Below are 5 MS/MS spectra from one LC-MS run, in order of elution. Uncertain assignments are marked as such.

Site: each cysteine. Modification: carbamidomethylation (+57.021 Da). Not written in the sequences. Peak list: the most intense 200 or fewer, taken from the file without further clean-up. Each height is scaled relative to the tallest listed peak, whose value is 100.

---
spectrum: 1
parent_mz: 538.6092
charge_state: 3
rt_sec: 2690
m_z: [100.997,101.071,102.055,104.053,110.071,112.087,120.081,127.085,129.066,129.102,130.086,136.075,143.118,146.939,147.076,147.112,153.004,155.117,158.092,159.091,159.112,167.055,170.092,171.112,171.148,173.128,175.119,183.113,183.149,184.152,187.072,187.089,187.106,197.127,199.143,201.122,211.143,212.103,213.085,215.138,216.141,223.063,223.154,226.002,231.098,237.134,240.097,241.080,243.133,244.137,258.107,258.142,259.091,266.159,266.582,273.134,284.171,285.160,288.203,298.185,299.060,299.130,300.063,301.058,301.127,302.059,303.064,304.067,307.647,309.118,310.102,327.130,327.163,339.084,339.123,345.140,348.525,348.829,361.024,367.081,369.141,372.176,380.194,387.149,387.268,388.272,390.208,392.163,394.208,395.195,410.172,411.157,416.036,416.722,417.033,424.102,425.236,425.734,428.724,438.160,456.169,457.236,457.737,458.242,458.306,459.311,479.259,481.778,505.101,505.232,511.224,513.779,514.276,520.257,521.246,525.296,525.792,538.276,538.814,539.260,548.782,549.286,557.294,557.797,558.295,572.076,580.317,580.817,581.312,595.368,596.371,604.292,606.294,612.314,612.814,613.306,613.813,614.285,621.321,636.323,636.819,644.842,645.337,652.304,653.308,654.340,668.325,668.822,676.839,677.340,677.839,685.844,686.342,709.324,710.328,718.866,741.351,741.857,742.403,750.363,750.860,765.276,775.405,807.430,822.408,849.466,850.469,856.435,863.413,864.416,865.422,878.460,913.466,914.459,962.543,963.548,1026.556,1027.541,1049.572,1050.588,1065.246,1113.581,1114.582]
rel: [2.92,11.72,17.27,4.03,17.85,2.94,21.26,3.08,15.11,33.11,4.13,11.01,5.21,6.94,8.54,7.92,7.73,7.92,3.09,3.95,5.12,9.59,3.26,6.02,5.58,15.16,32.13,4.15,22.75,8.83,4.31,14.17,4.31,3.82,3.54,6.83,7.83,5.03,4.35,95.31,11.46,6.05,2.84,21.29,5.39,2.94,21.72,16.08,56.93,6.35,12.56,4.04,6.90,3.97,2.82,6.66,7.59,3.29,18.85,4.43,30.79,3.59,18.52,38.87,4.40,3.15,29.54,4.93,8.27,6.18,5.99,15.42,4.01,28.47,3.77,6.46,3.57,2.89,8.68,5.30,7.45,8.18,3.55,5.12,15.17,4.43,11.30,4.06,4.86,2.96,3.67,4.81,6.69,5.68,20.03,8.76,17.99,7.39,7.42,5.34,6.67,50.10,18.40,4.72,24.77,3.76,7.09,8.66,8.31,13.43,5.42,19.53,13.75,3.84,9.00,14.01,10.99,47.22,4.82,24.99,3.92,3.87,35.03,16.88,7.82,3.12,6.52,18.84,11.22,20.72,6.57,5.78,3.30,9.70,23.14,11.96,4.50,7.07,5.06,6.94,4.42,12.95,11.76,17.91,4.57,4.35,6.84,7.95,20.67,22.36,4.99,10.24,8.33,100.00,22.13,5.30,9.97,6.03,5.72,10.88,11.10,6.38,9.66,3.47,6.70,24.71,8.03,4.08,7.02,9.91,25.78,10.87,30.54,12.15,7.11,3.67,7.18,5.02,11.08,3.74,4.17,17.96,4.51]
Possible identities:
* IEEQSLGNM(+15.99)HAVLR at M+1 (secure, 99%)
Monoisotopic mass: 1611.8039 Da; Protein: Nucleoporin Nup54 alpha-helical domain-containing protein (AXG93_3104s1010, A0A176WRW9); Location: 422-435; Species: Marchantia polymorpha; Neutral mass: 1612.806 Da (M+1 peak)
Annotation:
  101.071 imm Q
  102.055 imm E
  104.053 imm M
  110.071 imm H
  112.087 imm R-NH3
  158.092 y1-NH3
  175.119 y1
  215.138 a2
  216.141 a2 13C
  243.133 b2
  244.137 b2 13C
  258.142 int. SLG
  288.203 y2
  298.185 y5 2+
  327.130 int. EQS-H2O
  345.140 int. EQS
  369.141 int. EEQ-H2O
  372.176 b3
  387.149 int. EEQ
  387.268 y3
  388.272 y3 13C
  425.236 y8-CH4SO 2+
  425.734 y8-CH4SO 2+ 13C
  428.724 y7 2+
  457.236 y8 2+
  457.737 y8 2+ 13C
  458.242 y8 2+ 13C2
  458.306 y4
  459.311 y4 13C
  481.778 y9-CH4SO 2+
  513.779 y9 2+
  514.276 y9 2+ 13C
  525.296 y10-CH4SO 2+
  538.276 p 3+
  548.782 y10-NH3 2+
  549.286 y10-NH3 2+ 13C
  557.294 y10 2+
  557.797 y10 2+ 13C
  558.295 y10 2+ 13C2
  595.368 y5
  596.371 y5 13C
  612.314 y11-H2O 2+
  612.814 y11-NH3 2+
  621.321 y11 2+
  676.839 y12-H2O 2+
  677.340 y12-NH3 2+
  677.839 y12-NH3 2+ 13C
  685.844 y12 2+
  686.342 y12 2+ 13C
  741.351 y13-H2O 2+
  741.857 y13-H2O 2+ 13C
  742.403 y6
  750.363 y13 2+
  750.860 y13 2+ 13C
  849.466 y8-CH4SO
  850.469 y8-CH4SO 13C
  856.435 y7
  913.466 y8
  1026.556 y9
  1113.581 y10
  1114.582 y10 13C

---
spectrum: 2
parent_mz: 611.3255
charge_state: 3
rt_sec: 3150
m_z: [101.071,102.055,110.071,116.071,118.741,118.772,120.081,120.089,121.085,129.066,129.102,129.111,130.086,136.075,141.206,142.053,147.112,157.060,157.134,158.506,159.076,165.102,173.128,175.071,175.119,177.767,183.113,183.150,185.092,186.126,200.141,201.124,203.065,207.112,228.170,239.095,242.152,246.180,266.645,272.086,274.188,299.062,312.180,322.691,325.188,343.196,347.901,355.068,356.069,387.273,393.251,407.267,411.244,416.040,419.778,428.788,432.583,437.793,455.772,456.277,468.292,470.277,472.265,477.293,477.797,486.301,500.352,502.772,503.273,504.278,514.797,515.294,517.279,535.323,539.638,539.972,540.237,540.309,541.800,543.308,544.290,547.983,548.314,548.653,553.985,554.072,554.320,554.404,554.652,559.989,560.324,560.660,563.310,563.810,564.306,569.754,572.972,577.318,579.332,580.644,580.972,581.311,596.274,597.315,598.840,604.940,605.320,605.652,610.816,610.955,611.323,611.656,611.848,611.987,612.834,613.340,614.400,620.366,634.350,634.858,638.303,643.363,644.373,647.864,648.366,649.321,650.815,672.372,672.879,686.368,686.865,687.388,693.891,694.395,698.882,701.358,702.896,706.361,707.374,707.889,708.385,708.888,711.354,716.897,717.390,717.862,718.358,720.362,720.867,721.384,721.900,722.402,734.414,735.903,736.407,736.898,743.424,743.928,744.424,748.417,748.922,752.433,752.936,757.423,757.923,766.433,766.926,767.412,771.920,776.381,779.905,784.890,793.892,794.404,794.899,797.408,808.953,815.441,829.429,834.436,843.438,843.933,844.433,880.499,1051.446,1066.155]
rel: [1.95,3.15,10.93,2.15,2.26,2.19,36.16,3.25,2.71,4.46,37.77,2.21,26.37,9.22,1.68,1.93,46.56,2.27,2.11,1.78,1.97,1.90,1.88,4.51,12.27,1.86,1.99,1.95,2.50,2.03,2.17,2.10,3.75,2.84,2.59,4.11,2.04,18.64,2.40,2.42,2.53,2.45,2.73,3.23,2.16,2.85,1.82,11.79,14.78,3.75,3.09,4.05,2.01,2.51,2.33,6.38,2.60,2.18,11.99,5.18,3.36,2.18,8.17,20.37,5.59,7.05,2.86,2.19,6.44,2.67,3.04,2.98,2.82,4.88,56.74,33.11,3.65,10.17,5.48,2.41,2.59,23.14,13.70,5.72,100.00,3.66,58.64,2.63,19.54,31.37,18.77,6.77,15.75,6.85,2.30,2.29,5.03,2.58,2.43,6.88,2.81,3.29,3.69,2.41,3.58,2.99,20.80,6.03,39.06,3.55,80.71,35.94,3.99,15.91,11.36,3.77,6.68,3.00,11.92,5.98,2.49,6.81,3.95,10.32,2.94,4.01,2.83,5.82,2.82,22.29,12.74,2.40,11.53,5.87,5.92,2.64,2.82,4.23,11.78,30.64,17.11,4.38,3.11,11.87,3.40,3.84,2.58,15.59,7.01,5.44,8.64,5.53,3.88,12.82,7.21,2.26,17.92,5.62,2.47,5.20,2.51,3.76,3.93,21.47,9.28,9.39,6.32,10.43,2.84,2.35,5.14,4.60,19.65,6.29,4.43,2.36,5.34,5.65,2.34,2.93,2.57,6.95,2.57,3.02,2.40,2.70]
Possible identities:
* NSSTFHADKTQNLIVR at M+1 (uncertain, 60%)
* N(+0.98)SSTFHADKTQNLIVR (outside chance, 15%)
* other (outside chance, 25%)
The 1 Da shift has two readings: isotope or deamidation.
Neutral mass: 1830.955 Da (M+1 peak)
Annotation, taking the likeliest candidate:
  101.071 imm Q
  110.071 imm H
  120.081 imm F
  121.085 imm F 13C
  175.119 y1
  272.086 b3-NH3
  274.188 y2
  387.273 y3
  477.293 y8-H2O 2+
  477.797 y8-H2O 2+ 13C
  486.301 y8 2+
  500.352 y4
  572.972 y15 3+
  579.332 y10 2+
  605.320 p-NH3 3+
  605.652 p-NH3 3+ 13C
  614.400 y5
  647.864 y11 2+
  648.366 y11 2+ 13C
  771.920 y13 2+
  815.441 y14 2+

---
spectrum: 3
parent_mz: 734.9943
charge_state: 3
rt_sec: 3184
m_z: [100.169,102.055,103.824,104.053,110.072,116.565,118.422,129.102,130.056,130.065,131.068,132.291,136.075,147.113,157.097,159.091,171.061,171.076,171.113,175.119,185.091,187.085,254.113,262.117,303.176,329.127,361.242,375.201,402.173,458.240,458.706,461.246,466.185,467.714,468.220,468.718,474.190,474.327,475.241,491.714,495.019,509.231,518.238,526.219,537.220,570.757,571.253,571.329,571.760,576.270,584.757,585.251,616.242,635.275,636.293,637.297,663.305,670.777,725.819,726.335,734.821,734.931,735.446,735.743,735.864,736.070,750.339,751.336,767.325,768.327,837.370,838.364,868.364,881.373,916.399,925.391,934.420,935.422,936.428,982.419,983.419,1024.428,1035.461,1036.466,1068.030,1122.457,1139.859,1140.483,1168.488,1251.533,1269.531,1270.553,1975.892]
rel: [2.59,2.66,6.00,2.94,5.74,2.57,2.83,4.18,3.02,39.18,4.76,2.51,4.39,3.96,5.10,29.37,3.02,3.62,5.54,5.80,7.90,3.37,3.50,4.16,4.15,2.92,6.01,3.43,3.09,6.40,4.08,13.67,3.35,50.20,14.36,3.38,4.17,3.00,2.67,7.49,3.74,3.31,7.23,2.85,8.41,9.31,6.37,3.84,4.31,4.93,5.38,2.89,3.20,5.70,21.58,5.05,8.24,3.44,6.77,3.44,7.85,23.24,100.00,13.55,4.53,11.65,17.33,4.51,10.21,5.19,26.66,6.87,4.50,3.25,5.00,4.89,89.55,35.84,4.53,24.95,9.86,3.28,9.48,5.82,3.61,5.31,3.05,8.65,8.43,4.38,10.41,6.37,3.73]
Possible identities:
* PACHAVMTGGWTPSSSDSAAGR (secure, 99%)
Monoisotopic mass: 2201.9582 Da; Neutral mass: 2201.961 Da
Annotation:
  104.053 imm M
  110.072 imm H
  157.097 int. PS-CO
  159.091 imm W
  171.113 int. AV
  175.119 y1
  185.091 int. PS
  303.176 y3
  329.127 b3
  402.173 int. TGGW
  458.706 y10-H2O 2+
  461.246 y5
  466.185 b4
  467.714 y10 2+
  468.220 y10 2+ 13C
  468.718 y10 2+ 13C2
  491.714 b10 2+
  509.231 y11-H2O 2+
  518.238 y11 2+
  537.220 b5
  576.270 y6
  584.757 b11 2+
  635.275 b12 2+
  636.293 b6
  637.297 b6 13C
  663.305 y7
  750.339 y8
  751.336 y8 13C
  767.325 b7
  768.327 b7 13C
  837.370 y9
  916.399 y10-H2O
  925.391 b9
  934.420 y10
  935.422 y10 13C
  936.428 y10 13C2
  982.419 b10
  983.419 b10 13C
  1035.461 y11
  1036.466 y11 13C
  1168.488 b11
  1251.533 b12-H2O
  1269.531 b12

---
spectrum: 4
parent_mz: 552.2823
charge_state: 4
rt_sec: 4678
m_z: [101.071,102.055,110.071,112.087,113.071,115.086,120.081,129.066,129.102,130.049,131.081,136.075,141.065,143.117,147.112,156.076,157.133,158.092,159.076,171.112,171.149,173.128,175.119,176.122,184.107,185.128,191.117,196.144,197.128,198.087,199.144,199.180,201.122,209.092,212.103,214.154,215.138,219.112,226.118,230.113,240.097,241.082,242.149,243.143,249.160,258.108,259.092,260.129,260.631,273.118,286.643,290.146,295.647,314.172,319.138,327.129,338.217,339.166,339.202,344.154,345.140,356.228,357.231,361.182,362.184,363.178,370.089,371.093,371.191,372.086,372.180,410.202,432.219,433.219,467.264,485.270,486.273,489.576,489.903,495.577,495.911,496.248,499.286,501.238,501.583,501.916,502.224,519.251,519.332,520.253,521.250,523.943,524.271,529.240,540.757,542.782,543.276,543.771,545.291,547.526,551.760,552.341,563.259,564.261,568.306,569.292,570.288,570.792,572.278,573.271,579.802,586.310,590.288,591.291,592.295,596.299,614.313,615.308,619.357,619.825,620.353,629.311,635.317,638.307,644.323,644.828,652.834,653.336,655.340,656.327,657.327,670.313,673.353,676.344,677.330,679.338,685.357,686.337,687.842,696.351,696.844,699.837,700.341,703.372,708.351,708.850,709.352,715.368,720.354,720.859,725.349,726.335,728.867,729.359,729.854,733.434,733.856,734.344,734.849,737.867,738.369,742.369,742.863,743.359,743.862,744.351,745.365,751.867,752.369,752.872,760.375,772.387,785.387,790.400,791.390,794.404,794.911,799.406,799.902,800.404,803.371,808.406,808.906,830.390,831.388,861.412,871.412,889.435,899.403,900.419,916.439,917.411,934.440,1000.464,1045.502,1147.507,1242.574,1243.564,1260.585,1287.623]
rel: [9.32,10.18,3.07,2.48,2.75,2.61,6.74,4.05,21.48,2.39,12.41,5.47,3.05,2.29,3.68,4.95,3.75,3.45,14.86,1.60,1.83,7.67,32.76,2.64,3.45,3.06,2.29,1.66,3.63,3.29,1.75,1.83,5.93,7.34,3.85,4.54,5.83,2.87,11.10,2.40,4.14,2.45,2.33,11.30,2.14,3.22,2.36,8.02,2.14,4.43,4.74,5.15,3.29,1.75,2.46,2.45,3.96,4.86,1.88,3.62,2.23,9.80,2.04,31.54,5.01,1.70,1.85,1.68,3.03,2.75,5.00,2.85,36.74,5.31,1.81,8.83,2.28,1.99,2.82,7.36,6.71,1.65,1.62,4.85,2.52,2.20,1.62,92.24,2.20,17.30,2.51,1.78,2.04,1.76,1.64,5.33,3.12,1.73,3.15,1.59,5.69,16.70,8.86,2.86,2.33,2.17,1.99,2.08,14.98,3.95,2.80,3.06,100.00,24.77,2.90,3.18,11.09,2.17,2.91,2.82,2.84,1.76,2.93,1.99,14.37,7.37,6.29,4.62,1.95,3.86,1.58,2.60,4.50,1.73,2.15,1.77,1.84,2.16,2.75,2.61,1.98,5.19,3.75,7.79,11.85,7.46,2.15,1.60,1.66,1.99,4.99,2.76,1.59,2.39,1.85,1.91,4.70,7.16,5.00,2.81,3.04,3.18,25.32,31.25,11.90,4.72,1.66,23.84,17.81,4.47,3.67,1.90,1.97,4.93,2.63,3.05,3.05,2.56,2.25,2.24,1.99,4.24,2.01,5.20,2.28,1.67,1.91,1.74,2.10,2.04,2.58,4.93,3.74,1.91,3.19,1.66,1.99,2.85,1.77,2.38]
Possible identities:
* NKLEEESSKLEQSLASAADR at M+1 (probable, 95%)
Monoisotopic mass: 2204.0921 Da; Protein: C2 domain-containing protein (AXG93_879s1070, A0A176WS12); Location: 906-925; Species: Marchantia polymorpha; Neutral mass: 2205.100 Da (M+1 peak)
Annotation:
  101.071 imm Q
  102.055 imm E
  112.087 imm R-NH3
  113.071 b2-H2O 2+
  131.081 int. AS-CO
  141.065 int. AS-H2O
  157.133 int. LA-CO
  158.092 y1-NH3
  159.076 int. AS
  173.128 int. SL-CO
  175.119 y1
  176.122 y1 13C
  185.128 int. LA
  201.122 int. SL
  212.103 int. ASA-H2O
  226.118 b2-NH3
  230.113 int. ASA
  240.097 int. EQ-H2O
  241.082 int. EE-H2O
  243.143 b2
  258.108 int. EQ
  259.092 int. EE
  260.129 y5 2+
  260.631 y5 2+ 13C
  273.118 y2-NH3
  286.643 y6-H2O 2+
  290.146 y2
  295.647 y6 2+
  327.129 int. EQS-H2O
  338.217 b3-H2O
  339.202 b3-NH3
  344.154 y3-NH3
  345.140 int. EQS
  356.228 b3
  357.231 b3 13C
  361.182 y3
  362.184 y3 13C
  363.178 b6-H2O 2+
  371.191 int. LEQ
  372.180 b6 2+
  432.219 y4
  433.219 y4 13C
  467.264 b4-H2O
  485.270 b4
  486.273 b4 13C
  499.286 int. KLEQ
  501.238 y5-H2O
  501.583 b13 3+
  501.916 b13 3+ 13C
  502.224 y5-NH3
  519.251 y5
  520.253 y5 13C
  547.526 p-H2O 4+
  570.792 b10-H2O 2+
  572.278 y6-H2O
  579.802 b10 2+
  590.288 y6
  591.291 y6 13C
  592.295 y6 13C2
  596.299 b5-H2O
  614.313 b5
  635.317 b11-H2O 2+
  644.323 b11 2+
  644.828 b11 2+ 13C
  685.357 y7-H2O
  699.837 b12-NH3 2+
  700.341 b12-NH3 2+ 13C
  703.372 y7
  708.351 b12 2+
  708.850 b12 2+ 13C
  709.352 b12 2+ 13C2
  725.349 b6-H2O
  726.335 b6-NH3
  742.863 b13-H2O 2+
  743.359 b6
  751.867 b13 2+
  752.369 b13 2+ 13C
  752.872 b13 2+ 13C2
  772.387 y8-H2O
  790.400 y8
  799.406 b14-H2O 2+
  799.902 b14-H2O 2+ 13C
  800.404 b14-H2O 2+ 13C2
  808.406 b14 2+
  808.906 b14 2+ 13C
  830.390 b7
  831.388 b7 13C
  899.403 b8-H2O
  916.439 y17-H2O 2+
  917.411 b8

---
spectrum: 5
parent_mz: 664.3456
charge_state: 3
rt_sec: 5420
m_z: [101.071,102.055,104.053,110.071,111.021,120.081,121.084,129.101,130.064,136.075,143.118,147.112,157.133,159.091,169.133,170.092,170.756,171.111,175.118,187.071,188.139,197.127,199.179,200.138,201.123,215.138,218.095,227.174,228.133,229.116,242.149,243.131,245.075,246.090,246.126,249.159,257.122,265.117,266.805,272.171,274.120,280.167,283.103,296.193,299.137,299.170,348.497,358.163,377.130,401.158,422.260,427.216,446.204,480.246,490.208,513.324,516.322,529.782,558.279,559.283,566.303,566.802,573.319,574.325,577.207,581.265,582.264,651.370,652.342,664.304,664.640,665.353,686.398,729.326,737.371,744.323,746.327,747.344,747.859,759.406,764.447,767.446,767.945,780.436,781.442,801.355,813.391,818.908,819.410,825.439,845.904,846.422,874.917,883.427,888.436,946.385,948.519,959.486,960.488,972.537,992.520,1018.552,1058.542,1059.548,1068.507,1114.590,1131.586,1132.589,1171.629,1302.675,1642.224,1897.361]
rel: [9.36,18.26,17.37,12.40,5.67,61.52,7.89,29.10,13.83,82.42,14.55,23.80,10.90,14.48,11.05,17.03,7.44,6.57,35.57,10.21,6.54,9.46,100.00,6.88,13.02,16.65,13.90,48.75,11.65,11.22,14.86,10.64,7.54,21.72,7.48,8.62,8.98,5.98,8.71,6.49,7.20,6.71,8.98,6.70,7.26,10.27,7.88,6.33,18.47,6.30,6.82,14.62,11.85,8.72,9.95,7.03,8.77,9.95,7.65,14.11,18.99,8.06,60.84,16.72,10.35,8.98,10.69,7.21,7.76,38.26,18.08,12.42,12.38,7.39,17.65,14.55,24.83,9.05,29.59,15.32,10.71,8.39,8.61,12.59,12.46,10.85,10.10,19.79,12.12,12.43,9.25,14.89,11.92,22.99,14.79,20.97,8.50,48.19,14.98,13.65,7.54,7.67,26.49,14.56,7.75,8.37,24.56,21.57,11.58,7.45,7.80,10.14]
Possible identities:
* NMMIGQAIPSNFIPSIEK at M+1 (probable, 90%)
Monoisotopic mass: 1989.0064 Da; Neutral mass: 1990.015 Da (M+1 peak)
Annotation:
  101.071 imm Q
  102.055 imm E
  104.053 imm M
  120.081 imm F
  121.084 imm F 13C
  129.101 y1-H2O
  147.112 y1
  218.095 a2
  246.090 b2
  257.122 int. GQA
  299.170 int. IGQ
  377.130 b3
  427.216 int. PSIE
  490.208 b4
  559.283 int. PSNFI
  566.303 y10 2+
  566.802 y10 2+ 13C
  573.319 y5
  574.325 y5 13C
  686.398 y6
  746.327 b7
  1131.586 y10
  1132.589 y10 13C

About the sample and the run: The analysed material came from Marchantia polymorpha. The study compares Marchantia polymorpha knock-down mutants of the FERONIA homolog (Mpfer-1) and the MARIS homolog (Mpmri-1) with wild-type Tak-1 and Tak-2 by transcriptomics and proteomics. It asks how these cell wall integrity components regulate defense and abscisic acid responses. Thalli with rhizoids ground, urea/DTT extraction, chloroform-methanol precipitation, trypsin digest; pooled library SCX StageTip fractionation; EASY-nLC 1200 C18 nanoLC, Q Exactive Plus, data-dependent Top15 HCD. Digestion enzyme: trypsin. Spectra were recorded on Q Exactive Plus using HCD fragmentation.